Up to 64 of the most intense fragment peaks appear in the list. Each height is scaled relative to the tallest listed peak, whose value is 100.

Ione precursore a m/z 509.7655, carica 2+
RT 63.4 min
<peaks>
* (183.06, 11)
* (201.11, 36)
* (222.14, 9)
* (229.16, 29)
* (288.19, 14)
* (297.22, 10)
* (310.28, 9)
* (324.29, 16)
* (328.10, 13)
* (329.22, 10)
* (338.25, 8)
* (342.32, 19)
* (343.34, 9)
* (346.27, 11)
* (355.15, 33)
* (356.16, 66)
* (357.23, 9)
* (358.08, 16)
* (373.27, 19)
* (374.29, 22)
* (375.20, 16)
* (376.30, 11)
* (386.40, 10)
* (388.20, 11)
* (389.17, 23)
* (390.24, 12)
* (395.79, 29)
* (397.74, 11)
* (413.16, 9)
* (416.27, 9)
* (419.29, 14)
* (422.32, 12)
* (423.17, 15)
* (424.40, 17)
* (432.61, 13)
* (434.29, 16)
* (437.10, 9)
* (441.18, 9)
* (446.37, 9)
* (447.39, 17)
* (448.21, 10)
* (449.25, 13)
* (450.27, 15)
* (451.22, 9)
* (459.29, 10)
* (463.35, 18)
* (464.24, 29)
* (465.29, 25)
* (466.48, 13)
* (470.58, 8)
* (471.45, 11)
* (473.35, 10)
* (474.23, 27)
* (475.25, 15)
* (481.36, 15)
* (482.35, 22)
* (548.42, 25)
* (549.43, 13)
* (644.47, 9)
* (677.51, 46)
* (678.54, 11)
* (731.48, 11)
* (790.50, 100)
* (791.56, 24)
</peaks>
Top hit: DILEEMLR
Confidence: probable
Other contenders: none
PTMs: none; Calculated mass: 1017.5165 Da; Precursor error: -0.0 ppm; Share of listed intensity explained: 29%; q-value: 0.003; Protein match: CS domain-containing protein (TCDM_10116, V5BCV7); Residues: 223-230; Taxon: Trypanosoma cruzi
Peak labels: a2+ = 201.11, b2+ = 229.16, b3-H2O+ = 324.29, b3+ = 342.32, y3+ = 419.29, y4+ = 548.42, y5+ = 677.51, y5+ 13C = 678.54, b6+ = 731.48, y6+ = 790.50, y6+ 13C = 791.56

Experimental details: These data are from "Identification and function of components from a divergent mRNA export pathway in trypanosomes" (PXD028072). In terms of species, the sample is from Trypanosoma cruzi Dm28c. Experimental condition: strain: Dm28c; genotype: wild type. Peptides were produced with trypsin as the protease. These spectra were measured on LTQ Orbitrap XL ETD. Low-resolution MS/MS; allow 0.5 m/z on fragment masses.